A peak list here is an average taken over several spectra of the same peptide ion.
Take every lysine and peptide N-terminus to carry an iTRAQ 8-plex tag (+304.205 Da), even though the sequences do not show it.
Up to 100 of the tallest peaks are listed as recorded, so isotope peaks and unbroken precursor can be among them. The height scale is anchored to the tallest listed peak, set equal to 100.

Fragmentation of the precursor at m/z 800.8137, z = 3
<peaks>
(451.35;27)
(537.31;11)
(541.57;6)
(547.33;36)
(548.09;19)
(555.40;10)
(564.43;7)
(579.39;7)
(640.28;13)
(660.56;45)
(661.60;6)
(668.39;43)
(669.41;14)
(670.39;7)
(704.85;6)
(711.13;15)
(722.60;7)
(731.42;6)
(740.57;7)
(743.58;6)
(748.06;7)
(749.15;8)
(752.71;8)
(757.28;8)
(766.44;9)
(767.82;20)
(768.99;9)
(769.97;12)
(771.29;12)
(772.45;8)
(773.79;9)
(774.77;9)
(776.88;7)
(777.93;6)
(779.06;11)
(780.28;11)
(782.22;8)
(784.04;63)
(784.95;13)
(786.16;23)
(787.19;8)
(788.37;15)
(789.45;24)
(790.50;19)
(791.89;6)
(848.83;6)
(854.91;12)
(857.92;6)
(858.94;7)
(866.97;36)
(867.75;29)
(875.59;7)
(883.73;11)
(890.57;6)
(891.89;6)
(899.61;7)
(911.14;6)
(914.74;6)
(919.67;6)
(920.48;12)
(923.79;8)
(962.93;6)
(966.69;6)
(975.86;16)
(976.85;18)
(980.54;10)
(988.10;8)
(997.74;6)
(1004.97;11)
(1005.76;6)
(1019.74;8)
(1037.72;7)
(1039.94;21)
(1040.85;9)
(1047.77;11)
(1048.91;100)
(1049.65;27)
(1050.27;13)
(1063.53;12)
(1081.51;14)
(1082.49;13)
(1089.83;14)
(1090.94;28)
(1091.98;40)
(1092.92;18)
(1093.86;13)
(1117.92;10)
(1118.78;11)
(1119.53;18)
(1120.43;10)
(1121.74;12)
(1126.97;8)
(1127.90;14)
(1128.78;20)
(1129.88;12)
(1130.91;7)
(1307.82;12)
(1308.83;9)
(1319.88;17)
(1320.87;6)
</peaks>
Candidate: SYLPSQTPEPLKK
Conf.: high
Runners-up: nothing close
Mods: only the fixed ones
Elemental formula: C89[13C]21H182N25[15N]3O30
Calculated monoisotopic mass: 2399.4192 Da
Explained intensity: 25%
Bonds covered: 8 of 12
Source protein: Lipoxygenase 2, chloroplastic (LOX2, P38418)
Position in protein: 202-214
Order not shown by the fragments: P4-Q6, P8-E9, P10-L11
Matched peaks:
- 660.56: y6(2+)
- 668.39: b3
- 866.97: y10(2+)
- 547.33: y4(2+)
- 451.35: y1
- 1319.88: y6
- 975.86: b12(2+)
- 711.13: y7(2+)
- 669.41: b3 13C
- 1081.51: b7
- 1307.82: b9
- 537.31: b2-H2O
- 883.73: y2
- 1004.97: y12(2+)
- 555.40: b2
- 980.54: b6
- 1308.83: b9 13C
- 923.79: y11(2+)
- 1320.87: y6 13C
- 541.57: b7(2+)

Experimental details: Organism: Arabidopsis thaliana. Fragmented using CID. Fragment m/z values are accurate only to about 0.5.